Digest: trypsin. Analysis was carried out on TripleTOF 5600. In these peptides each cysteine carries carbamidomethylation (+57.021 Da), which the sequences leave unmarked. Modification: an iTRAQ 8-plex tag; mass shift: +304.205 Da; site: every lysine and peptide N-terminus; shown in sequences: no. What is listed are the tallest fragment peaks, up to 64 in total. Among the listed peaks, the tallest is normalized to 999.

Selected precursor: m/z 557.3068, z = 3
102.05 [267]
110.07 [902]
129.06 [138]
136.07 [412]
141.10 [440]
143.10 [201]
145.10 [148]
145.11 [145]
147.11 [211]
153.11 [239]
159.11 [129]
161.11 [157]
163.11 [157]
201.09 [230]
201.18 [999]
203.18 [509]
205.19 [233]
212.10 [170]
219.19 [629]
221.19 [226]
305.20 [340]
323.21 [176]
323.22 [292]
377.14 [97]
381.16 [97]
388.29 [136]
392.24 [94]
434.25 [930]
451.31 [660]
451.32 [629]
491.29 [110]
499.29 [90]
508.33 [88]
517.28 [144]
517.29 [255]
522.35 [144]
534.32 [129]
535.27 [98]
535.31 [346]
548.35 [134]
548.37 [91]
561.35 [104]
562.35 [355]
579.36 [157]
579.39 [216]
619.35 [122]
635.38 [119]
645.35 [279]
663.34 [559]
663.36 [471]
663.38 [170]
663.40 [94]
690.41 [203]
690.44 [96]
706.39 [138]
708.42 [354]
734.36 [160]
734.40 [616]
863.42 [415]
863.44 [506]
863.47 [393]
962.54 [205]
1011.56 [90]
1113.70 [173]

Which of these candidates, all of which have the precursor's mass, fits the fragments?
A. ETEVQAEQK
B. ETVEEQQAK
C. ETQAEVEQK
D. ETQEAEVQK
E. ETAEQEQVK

Pick C, ETQAEVEQK. Count of matched b and y ions: 5 for A, 4 for B, 8 for C, 6 for D and 4 for E.

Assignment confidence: fairly confident
Peak labels:
451.32  y1+
579.39  y2+
708.42  y3+
434.25  b1+
535.31  b2+
663.36  b3+
734.40  b4+
863.44  b5+
562.35  y2-NH3+
690.41  y3-H2O+
517.29  b2-H2O+
645.35  b3-H2O+
635.38  a3+
102.05  imm. E